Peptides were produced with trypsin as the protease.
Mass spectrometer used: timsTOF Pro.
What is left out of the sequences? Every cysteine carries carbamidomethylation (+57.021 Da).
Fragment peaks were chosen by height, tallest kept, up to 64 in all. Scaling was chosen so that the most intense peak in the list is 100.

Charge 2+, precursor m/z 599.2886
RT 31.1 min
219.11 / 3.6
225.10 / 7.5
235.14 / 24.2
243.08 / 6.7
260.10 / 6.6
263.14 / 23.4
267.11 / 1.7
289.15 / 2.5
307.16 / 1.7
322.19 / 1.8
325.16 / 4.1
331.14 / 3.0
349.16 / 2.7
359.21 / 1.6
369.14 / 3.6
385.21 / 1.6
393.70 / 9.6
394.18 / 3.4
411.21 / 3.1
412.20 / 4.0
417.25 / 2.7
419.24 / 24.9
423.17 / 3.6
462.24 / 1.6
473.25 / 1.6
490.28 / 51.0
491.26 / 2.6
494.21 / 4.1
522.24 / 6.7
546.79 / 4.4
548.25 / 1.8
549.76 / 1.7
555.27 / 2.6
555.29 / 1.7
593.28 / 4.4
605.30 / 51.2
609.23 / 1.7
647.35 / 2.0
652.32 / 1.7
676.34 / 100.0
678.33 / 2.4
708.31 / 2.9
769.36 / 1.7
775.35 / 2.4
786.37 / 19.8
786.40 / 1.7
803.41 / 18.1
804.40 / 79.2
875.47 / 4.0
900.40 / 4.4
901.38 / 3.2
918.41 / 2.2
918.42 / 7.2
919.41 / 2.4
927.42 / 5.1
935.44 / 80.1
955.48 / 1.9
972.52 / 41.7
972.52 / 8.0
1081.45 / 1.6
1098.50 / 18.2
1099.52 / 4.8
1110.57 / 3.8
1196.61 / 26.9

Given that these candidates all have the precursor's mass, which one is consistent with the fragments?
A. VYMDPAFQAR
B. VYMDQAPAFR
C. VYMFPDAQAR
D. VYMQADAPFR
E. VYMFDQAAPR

Candidate D, VYMQADAPFR. b and y ions matched: 6 for A, 9 for B, 6 for C, 14 for D and 6 for E.

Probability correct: 99%
Identified fragments:
a(2)	235.14
b(2)	263.14
y(2)	322.19
int MQA	331.14
y(7)-H2O++	393.70
b(3)	394.18
y(3)	419.24
y(4)-NH3	473.25
y(4)	490.28
int YMQA	494.21
b(4)	522.24
y(9)++	549.76
b(5)	593.28
y(5)	605.30
y(6)	676.34
b(6)	708.31
y(7)-H2O	786.40
y(7)	804.40
y(8)-NH3	918.41
y(8)-NH3 isotope	919.41
y(8)	935.44
y(9)	1098.50